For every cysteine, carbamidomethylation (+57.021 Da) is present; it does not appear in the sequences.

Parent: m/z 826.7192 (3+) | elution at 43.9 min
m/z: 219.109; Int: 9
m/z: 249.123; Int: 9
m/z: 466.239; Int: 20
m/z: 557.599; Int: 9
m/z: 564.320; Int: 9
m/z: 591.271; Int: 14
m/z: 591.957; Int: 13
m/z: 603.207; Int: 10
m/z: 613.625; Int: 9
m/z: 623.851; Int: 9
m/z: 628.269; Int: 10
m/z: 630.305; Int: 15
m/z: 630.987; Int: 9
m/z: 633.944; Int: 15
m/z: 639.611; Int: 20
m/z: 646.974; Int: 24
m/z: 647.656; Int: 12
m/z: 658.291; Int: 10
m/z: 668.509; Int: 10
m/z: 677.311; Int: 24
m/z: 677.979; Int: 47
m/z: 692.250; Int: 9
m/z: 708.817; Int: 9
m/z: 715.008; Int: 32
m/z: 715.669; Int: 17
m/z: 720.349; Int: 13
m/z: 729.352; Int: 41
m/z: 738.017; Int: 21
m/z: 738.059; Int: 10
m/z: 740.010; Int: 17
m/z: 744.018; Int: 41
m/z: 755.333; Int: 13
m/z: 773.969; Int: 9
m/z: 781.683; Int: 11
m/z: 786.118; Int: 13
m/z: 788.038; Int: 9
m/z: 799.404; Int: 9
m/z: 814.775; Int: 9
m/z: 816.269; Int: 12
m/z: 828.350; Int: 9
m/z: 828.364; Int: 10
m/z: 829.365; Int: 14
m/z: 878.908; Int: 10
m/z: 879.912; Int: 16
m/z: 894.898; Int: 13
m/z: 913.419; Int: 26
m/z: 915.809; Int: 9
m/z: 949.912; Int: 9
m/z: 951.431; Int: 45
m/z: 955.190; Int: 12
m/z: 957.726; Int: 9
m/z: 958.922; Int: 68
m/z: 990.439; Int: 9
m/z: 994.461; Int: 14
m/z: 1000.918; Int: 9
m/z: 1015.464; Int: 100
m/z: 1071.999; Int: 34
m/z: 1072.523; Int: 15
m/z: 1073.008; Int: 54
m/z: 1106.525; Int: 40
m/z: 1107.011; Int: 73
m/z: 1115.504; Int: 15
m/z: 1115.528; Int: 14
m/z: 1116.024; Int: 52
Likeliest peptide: IQHSITAQDHQPTPDSCIISMV
Assignment confidence: 90%
Modifications: only the fixed ones; Molecular formula: C104H168N30O36S2; Monoisotopic mass: 2477.1679 Da; Mass error: -13.0 ppm; Share of listed intensity explained: 35%; Measured neutral mass: 2477.136 Da; Peptide ends: one end was not made by the enzyme; Residues whose order the peaks leave open: I1-S4, I5-Q11, P12-T13, P14-S16, M21-V22
What each peak is: 249.123 y2, 466.239 b4, 630.305 b11++, 720.349 b13-H2O++, 729.352 b13++, 878.908 b16++, 949.912 b17-H2O++, 958.922 b17++, 1015.464 b18++, 1071.999 b19++, 1106.525 b20-H2O++, 1107.011 b20-NH3++, 1115.528 b20++

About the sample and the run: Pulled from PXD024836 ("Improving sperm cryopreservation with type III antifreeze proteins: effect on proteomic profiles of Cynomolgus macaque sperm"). Protease used: trypsin. Acquisition instrument: timsTOF Pro.